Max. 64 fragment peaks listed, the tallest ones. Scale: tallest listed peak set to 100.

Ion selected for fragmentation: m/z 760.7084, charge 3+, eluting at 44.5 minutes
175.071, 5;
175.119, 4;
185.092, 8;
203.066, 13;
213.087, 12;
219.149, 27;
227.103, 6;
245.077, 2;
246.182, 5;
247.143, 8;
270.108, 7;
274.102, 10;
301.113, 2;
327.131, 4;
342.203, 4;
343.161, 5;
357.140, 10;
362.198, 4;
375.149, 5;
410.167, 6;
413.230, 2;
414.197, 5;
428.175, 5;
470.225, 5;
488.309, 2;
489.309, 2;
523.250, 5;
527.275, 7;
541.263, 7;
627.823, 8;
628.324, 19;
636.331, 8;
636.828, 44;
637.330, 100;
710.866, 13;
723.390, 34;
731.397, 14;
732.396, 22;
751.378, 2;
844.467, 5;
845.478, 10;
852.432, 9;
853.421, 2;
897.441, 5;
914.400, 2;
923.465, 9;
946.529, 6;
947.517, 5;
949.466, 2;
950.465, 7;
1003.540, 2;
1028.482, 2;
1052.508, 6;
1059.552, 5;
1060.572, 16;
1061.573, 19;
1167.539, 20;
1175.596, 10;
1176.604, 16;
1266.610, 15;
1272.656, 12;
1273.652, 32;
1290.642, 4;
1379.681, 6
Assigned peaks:
  175.071 a2
  175.119 y1
  203.066 b2
  274.102 b3
  301.113 internal AND
  342.203 internal DLL
  343.161 internal NDL
  357.140 b4-18
  362.198 y6^2
  375.149 b4
  413.230 y3
  414.197 internal LAND
  470.225 b5-18
  527.275 y4
  541.263 b6-18
  723.390 y6
  852.432 y7
  923.465 y8
  1052.508 y9
  1167.539 y10
  1266.610 y11
  1379.681 y12
Match: SDATLANDLLVDEAEPVNTHR (secure)
Molecular formula: C95H154N28O37
Precursor error: +0.2 ppm
Explained intensity: 28%
Organism: Amycolatopsis mediterranei
Precursor neutral mass: 2279.103 Da

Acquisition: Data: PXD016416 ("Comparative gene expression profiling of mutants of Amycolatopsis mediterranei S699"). The sample under study is from Amycolatopsis mediterranei S699. Digestion was done with trypsin. Recorded on Q Exactive.